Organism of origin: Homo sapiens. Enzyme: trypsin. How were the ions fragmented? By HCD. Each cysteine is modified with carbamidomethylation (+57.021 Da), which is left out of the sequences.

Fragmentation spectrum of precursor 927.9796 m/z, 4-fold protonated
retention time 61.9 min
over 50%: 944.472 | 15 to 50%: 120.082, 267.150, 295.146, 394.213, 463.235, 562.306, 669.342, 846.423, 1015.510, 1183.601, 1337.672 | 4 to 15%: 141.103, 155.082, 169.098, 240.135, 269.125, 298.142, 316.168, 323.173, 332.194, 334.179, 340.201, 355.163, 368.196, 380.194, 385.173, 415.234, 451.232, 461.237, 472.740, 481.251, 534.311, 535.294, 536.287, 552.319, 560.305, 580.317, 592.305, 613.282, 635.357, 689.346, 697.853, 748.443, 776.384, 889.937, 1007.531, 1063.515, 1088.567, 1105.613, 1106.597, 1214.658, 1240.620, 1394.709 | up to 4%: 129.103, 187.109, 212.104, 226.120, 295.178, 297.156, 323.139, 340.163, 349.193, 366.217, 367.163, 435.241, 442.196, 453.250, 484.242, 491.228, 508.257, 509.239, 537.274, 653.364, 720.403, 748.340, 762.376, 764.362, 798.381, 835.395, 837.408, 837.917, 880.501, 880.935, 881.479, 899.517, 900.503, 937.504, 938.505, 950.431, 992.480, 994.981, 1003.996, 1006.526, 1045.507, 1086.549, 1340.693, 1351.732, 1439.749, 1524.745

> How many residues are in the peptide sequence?
Length: 38 residues.

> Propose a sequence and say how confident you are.
FFVSVPGNVLATLNGSVLDSPAEGPGPAAPASEVEGQK (secure)

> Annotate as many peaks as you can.
332.194 y3 | 461.237 y4 | 560.305 y5 | 689.346 y6 | 776.384 y7 | 944.472 y9 | 472.740 y9^2 | 1015.510 y10 | 508.257 y10^2 | 1086.549 y11 | 1183.601 y12 | 592.305 y12^2 | 1240.620 y13 | 1337.672 y14 | 669.342 y14^2 | 1394.709 y15 | 697.853 y15^2 | 762.376 y16^2 | 846.423 y18^2 | 889.937 y19^2 | 1003.996 y21^2 | 295.146 b2 | 394.213 b3 | 481.251 b4 | 580.317 b5 | 129.103 y1-H2O | 837.408 y18-H2O^2 | 837.917 y18-NH3^2 | 880.935 y19-H2O^2 | 994.981 y21-H2O^2 | 463.235 b4-H2O | 562.306 b5-H2O | 1214.658 b12-H2O | 267.150 a2 | 366.217 a3 | 453.250 a4 | 552.319 a5 | 141.103 internal-PA-CO | 155.082 internal-PG | 169.098 internal-PA | 187.109 internal-VS | 212.104 internal-GPG | 226.120 internal-GPA | 240.135 internal-PAA | 269.125 internal-PGN | 297.156 internal-GPAA | 298.142 internal-PAE | 316.168 internal-FVS-H2O | 323.173 internal-PGPA | 334.179 internal-FVS | 355.163 internal-PAEG | 368.196 internal-VPGN | 385.173 internal-SPAE | 484.242 internal-PASEV | 509.239 internal-PAEGPG | 613.282 internal-PASEVE | 120.082 imm. F

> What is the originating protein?
C-Jun-amino-terminal kinase-interacting protein 3 (MAPK8IP3, Q9UPT6), residues 1241 to 1278.

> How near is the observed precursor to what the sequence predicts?
The theoretical m/z is 927.9743, which gives an error of +5.7 ppm.

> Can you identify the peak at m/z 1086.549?
The signal at m/z 1086.549 is annotated y11: the last 11 residues (AAPASEVEGQK), charge 1+.